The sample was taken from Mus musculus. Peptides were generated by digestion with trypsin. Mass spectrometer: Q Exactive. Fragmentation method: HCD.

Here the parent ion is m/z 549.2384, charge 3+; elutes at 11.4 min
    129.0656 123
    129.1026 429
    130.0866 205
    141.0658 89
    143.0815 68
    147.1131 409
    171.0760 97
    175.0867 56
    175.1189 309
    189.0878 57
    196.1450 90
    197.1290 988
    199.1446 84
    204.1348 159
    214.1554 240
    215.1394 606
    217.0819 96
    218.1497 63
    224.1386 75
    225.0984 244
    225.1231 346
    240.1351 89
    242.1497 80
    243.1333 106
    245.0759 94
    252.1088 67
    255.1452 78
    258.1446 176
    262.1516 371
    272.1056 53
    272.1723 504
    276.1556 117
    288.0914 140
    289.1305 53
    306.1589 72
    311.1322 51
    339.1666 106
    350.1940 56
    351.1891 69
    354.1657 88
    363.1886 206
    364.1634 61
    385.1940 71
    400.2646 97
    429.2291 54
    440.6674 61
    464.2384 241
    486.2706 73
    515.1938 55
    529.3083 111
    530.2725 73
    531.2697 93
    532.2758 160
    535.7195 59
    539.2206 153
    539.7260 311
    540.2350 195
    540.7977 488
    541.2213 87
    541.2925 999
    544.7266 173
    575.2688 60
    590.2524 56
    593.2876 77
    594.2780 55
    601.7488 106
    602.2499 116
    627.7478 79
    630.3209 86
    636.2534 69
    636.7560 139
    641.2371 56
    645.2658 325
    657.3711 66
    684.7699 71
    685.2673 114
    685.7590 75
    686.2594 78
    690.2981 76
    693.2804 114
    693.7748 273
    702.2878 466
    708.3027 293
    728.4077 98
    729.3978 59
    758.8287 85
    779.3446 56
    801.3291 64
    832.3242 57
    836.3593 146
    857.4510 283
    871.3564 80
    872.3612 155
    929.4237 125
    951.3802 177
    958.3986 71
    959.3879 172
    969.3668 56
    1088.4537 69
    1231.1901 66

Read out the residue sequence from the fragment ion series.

The 3+ precursor at m/z 549.2384 corresponds to a neutral mass of 1644.693 Da.

y ladder, read from the C-terminal end, beginning with water plus a proton (19.018):
y1 147.1131: +128.0953 = K
y2 276.1556: +129.0425 = E
y3 363.1886: +87.0330 = S
y4 464.2384: +101.0498 = T
y5 593.2876: +129.0492 = E
y6 708.3027: +115.0151 = D
y7 779.3446: +71.0419 = A
y8 836.3593: +57.0147 = G
y9 951.3802: +115.0209 = D
y10 1088.4537: +137.0735 = H
The whole peptide (MH+) lies 557.25 above the last y ion, matching a gap (residues unknown)

The steps fix [gap 557.25]HDGADETSEK, where a mass stands for residues that they leave open.

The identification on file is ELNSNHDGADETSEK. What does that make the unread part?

Gap 557.25 -> ELNSN (557.245)
Its calculated mass is 1644.686 Da, and the precursor gives 1644.693.

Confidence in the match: 99%
Peak labels:
| m/z | ion |
|---|---|
| 129.1026 | y1-H2O |
| 130.0866 | y1-NH3 |
| 147.1131 | y1 |
| 215.1394 | a2 |
| 225.1231 | b2-H2O |
| 243.1333 | b2 |
| 258.1446 | y2-H2O |
| 276.1556 | y2 |
| 339.1666 | b3-H2O |
| 363.1886 | y3 |
| 464.2384 | y4 |
| 535.7195 | y10-H2O^2+ |
| 540.2350 | b5-H2O |
| 541.2213 | b5-NH3 |
| 544.7266 | y10^2+ |
| 575.2688 | y5-H2O |
| 593.2876 | y5 |
| 601.7488 | y11^2+ |
| 602.2499 | y11^2+ isotope |
| 636.2534 | y12-H2O^2+ |
| 636.7560 | y12-NH3^2+ |
| 645.2658 | y12^2+ |
| 690.2981 | y6-H2O |
| 693.2804 | y13-H2O^2+ |
| 693.7748 | y13-NH3^2+ |
| 702.2878 | y13^2+ |
| 708.3027 | y6 |
| 758.8287 | y14^2+ |
| 779.3446 | y7 |
| 836.3593 | y8 |
| 951.3802 | y9 |
| 1088.4537 | y10 |
Likely also present: QIEAQEKPR/2 at m/z 549.80, with y1 175.1189, b2 242.1497, y2 272.1723, y3 400.2646, y4 529.3083, y5 657.3711, y6 728.4077, y7 857.4510